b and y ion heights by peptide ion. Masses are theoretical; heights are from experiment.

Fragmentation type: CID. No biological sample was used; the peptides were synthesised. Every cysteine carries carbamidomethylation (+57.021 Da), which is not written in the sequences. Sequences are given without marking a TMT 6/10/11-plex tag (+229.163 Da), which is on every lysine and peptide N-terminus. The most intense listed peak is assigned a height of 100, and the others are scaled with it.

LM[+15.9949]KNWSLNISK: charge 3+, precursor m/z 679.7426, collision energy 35
463.308 [100%] = y2
574.339 [25%] = b5^2
576.392 [50%] = y3
617.855 [75%] = b6^2
690.435 [50%] = y4
731.418 [100%] = b8^2
787.960 [75%] = b9^2
803.519 [25%] = y5
847.987 [25%] = y10^2
890.551 [25%] = y6

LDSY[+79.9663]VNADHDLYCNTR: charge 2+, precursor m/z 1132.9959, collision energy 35
343.254 [2%] = b1
390.210 [1%] = y3
458.281 [31%] = b2
539.740 [1%] = y8^2
545.313 [4%] = b3
550.240 [6%] = y4
689.794 [1%] = y11^2
713.304 [11%] = y5
720.306 [1%] = b10^2
788.343 [4%] = b4
826.388 [56%] = y6
858.379 [3%] = b12^2
860.843 [2%] = y13^2
887.411 [11%] = b5
904.359 [7%] = y14^2
941.415 [9%] = y7
961.872 [2%] = y15^2
995.416 [3%] = b14^2
1001.454 [10%] = b6
1045.940 [7%] = b15^2
1072.491 [11%] = b7
1078.474 [100%] = y8
1187.518 [66%] = b8
1193.500 [9%] = y9
1264.537 [7%] = y10
1324.577 [5%] = b9
1378.580 [9%] = y11
1439.604 [25%] = b10
1477.649 [6%] = y12
1552.688 [5%] = b11
1715.752 [4%] = b12
1720.678 [1%] = y13
1807.711 [14%] = y14
1875.782 [1%] = b13
1922.737 [2%] = y15

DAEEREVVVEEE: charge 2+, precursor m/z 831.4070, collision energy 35
345.197 [15%] = b1
416.234 [8%] = b2
480.235 [12%] = b6^2
529.769 [18%] = b7^2
545.277 [22%] = b3
579.304 [32%] = b8^2
628.838 [42%] = b9^2
674.319 [12%] = b4
693.359 [66%] = b10^2
757.880 [100%] = b11^2
959.463 [4%] = b6
988.495 [15%] = y8
1058.532 [8%] = b7
1117.537 [21%] = y9
1157.600 [15%] = b8
1246.580 [3%] = y10
1256.668 [14%] = b9
1317.617 [20%] = y11
1385.711 [6%] = b10

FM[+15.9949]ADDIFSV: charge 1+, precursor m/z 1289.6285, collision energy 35
377.239 [4%] = b1
524.274 [5%] = b2
595.311 [4%] = b3
710.338 [35%] = b4
825.365 [100%] = b5
913.397 [2%] = y8
938.449 [79%] = b6
1085.517 [88%] = b7
1172.550 [36%] = b8

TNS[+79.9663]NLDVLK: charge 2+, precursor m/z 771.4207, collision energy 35
331.218 [8%] = b1
376.276 [35%] = y1
445.261 [9%] = b2
489.360 [30%] = y2
588.428 [100%] = y3
612.259 [1%] = b3
703.455 [25%] = y4
726.302 [2%] = b4
816.539 [10%] = y5
839.386 [12%] = b5
930.582 [46%] = y6
954.413 [42%] = b6
1053.482 [14%] = b7
1097.581 [5%] = y7
1166.566 [17%] = b8
1211.623 [2%] = y8

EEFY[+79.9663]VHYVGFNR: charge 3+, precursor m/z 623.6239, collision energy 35
289.162 [4%] = y2
359.213 [4%] = b1
436.230 [6%] = y3
446.725 [28%] = y7^2
488.255 [11%] = b2
493.252 [49%] = y4
496.259 [4%] = y8^2
557.744 [90%] = b6^2
592.320 [100%] = y5
617.774 [6%] = y9^2
635.324 [11%] = b3
639.276 [23%] = b7^2
688.810 [17%] = b8^2
691.308 [9%] = y10^2
717.321 [15%] = b9^2
755.383 [96%] = y6
790.855 [5%] = b10^2
847.876 [8%] = b11^2
878.353 [23%] = b4
892.442 [15%] = y7
977.422 [57%] = b5
991.511 [2%] = y8
1114.481 [3%] = b6

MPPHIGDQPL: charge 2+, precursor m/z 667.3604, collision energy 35
229.155 [6%] = y2
357.213 [1%] = y3
361.211 [7%] = b1
403.233 [5%] = b5^2
431.744 [3%] = b6^2
458.263 [2%] = b2
489.257 [27%] = b7^2
529.262 [2%] = y5
553.287 [100%] = b8^2
555.316 [1%] = b3
601.813 [22%] = b9^2
642.346 [7%] = y6
692.375 [16%] = b4
779.405 [2%] = y7
805.459 [11%] = b5
862.481 [2%] = b6
973.510 [8%] = y9
977.508 [11%] = b7
1105.566 [11%] = b8